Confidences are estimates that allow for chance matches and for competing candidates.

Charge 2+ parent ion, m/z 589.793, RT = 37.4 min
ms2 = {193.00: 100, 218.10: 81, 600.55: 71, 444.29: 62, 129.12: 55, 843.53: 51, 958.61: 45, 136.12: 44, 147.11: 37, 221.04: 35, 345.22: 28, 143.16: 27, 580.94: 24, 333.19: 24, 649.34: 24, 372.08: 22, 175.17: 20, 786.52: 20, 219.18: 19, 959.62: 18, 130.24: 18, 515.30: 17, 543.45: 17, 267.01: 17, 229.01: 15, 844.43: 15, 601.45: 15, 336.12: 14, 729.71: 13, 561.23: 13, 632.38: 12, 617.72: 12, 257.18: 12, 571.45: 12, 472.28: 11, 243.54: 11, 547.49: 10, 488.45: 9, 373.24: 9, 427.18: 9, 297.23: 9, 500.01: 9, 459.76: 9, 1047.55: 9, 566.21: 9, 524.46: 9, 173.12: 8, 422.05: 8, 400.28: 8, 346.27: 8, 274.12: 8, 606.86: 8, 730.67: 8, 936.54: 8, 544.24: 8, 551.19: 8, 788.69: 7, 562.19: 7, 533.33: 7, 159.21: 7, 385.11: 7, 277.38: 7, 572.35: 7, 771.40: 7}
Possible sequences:
1. GYDGGEGVVAVR (firm, 99%)
Formula: C50H79N15O18
Calculated mass: 1177.5728 Da
Cleavages seen: 10 of 11
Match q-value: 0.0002
Precursor neutral mass: 1177.571 Da
Order not fixed by the main ion series: G1-Y2
What each peak is: 175.17 y1 | 274.12 y2 | 345.22 y3 | 444.29 y4 | 543.45 y5 | 600.55 y6 | 729.71 y7 | 786.52 y8 | 843.53 y9 | 958.61 y10 | 221.04 b2 | 336.12 b3 | 257.18 y2-NH3 | 193.00 a2 | 551.19 a6 | 561.23 b6-H2O or y11++ | 580.94 p-H2O++ | 136.12 imm. Y | 601.45 y6 isotope | 730.67 y7 isotope | 844.43 y9 isotope | 959.62 y10 isotope

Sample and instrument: The sample analysed here came from Methylorubrum extorquens PA1. The sample: strain: PA1; material: bacterial cells; setting: in planta (Arabidopsis thaliana phyllosphere). Enzymatic digestion was performed using trypsin. Spectra were recorded on Orbitrap Fusion using HCD fragmentation. Low-resolution MS/MS; allow 0.5 m/z on fragment masses.